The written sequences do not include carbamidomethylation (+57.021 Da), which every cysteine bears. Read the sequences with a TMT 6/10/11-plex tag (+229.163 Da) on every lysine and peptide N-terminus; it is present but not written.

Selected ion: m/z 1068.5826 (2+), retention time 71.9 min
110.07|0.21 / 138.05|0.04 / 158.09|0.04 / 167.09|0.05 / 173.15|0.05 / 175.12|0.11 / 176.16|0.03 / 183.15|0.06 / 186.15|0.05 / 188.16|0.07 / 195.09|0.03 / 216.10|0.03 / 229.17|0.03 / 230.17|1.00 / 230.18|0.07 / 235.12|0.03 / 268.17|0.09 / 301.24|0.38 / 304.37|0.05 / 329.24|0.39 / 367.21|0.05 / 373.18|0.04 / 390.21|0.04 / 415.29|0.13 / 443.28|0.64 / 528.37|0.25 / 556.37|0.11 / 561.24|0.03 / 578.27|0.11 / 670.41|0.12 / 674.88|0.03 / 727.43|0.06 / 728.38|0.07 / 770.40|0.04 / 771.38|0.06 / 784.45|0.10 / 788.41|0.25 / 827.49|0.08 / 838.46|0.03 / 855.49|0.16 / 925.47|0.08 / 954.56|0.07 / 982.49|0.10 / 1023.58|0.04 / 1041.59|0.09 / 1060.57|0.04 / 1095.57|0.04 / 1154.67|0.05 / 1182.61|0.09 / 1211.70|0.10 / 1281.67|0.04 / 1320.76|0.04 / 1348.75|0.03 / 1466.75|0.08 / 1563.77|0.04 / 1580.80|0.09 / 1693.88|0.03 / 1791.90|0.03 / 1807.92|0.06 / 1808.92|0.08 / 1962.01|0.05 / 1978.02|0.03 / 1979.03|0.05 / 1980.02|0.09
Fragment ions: 175.12 y1; 390.21 y4; 578.27 y6; 788.41 y8; 925.47 y9; 982.49 y10; 1095.57 y11; 1182.61 y12; 1281.67 y13; 1466.75 y16; 1580.80 y17; 1693.88 y18; 1807.92 y19; 329.24 b1; 443.28 b2; 556.37 b3; 670.41 b4; 727.43 b5; 784.45 b6; 855.49 b7; 954.56 b8; 1041.59 b9; 1154.67 b10; 1211.70 b11; 1348.75 b12; 674.88 b12^2; 158.09 y1-17; 373.18 y4-17; 561.24 y6-17; 770.40 y8-18; 771.38 y8-17; 1563.77 y17-17; 838.46 b7-17; 1023.58 b9-18; 301.24 a1; 415.29 a2; 528.37 a3; 827.49 a7; 1320.76 a12; 167.09 int GH-28; 195.09 int GH; 216.10 int SGA; 235.12 int HP; 268.17 int PIG; 110.07 imm H; 230.17 cleaved tag; 1808.92 y19 13C
First choice: VNINGGAVSLGHPIGMSGAR (99%)
Modified residues: only the fixed ones | Error: +1.6 ppm | Bonds covered: 15 of 19 | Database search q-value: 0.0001 | Organism: Homo sapiens

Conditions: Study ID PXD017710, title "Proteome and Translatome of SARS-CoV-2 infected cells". Sample origin: Homo sapiens. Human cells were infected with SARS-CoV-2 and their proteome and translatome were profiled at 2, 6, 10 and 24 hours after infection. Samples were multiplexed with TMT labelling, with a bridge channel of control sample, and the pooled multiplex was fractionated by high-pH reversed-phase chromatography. Enzyme used for proteolysis: trypsin. Acquired on Q Exactive HF with HCD.